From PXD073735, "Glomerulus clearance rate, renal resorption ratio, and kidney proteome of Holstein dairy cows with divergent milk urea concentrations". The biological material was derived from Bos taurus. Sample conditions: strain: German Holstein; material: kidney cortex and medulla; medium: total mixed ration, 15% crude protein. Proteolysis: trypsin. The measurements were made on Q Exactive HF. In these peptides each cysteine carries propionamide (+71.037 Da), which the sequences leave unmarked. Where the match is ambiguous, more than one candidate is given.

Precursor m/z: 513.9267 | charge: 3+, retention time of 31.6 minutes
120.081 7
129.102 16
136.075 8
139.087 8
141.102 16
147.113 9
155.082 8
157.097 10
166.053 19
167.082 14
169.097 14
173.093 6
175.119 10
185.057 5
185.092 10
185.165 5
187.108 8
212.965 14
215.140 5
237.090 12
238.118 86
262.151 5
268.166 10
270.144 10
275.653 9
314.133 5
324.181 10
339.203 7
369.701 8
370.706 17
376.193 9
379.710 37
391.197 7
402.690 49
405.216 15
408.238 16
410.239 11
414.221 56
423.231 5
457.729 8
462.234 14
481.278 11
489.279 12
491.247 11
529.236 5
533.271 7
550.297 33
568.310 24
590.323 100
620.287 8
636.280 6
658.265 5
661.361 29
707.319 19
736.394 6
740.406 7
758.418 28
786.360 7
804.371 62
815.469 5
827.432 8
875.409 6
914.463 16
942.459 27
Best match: PGLAAASPAPSESQEK - secure, 99%
Modified residues: none; Elemental formula: C65H106N18O25; Calculated mass: 1538.7577 Da; Precursor mass error: +0.4 ppm; Intensity explained: 30%; Precursor neutral mass: 1538.758 Da
Labelled peaks:
y1-18: 129.102
y1: 147.113
b2: 155.082
b3: 268.166
internal PSE: 314.133
b4: 339.203
y7(2+): 402.690
b5: 410.239
b6: 481.278
y4: 491.247
b7-18: 550.297
b7: 568.310
y5: 620.287
internal PSESQE: 658.265
y6: 707.319
b9: 736.394
y7-18: 786.360
y7: 804.371
y8: 875.409